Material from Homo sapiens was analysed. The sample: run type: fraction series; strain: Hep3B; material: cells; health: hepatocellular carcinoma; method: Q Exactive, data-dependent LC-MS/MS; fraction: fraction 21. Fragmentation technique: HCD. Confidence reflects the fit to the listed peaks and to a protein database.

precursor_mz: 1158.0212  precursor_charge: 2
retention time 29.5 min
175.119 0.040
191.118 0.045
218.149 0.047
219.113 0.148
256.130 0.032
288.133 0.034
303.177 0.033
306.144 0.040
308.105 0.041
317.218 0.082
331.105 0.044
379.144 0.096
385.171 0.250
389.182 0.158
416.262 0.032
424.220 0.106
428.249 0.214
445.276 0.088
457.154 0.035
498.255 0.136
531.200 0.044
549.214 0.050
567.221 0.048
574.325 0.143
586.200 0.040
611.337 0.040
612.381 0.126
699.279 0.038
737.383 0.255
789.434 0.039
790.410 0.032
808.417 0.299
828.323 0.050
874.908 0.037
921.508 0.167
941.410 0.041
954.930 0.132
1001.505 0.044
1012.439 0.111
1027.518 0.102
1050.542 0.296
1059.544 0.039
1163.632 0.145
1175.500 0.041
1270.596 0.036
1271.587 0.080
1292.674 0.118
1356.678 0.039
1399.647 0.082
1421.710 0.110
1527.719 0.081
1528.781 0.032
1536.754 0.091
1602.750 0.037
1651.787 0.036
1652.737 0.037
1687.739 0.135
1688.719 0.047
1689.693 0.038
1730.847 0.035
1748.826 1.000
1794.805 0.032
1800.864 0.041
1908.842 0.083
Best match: FASTC[Carbamidomethyl]PDDEEIELAYEQVAK
How sure: 0.99
PTMs: carbamidomethylation on C5
Formula: C100H151N23O38S
Theoretical neutral mass: 2314.0311 Da
Precursor mass error: -1.4 ppm
Cleavages seen: 17 of 19
Protein match: Chloride intracellular channel protein 1 (CLIC1, O00299)
Location: 219-238
Protein's organism: Homo sapiens
Observed mass: 2314.028 Da
Explained peaks: 1748.83 y15, 808.42 y7, 1050.54 y9, 737.38 y6, 428.25 y4-NH3, 921.51 y8, 389.18 b4-H2O, 219.11 b2, 1163.63 y10, 574.33 y5, 954.93 y16^2+, 1292.67 y11, 1421.71 y12, 1536.75 y13, 445.28 y4, 1908.84 y16, 317.22 y3, 549.21 b5-H2O, 567.22 b5, 218.15 y2, 191.12 a2, 586.20 internal PDDEE, 306.14 b3, 699.28 internal PDDEEI, 874.91 y15^2+, 1651.79 y14, 457.15 internal PDDE, 288.13 b3-H2O, 790.41 y7-H2O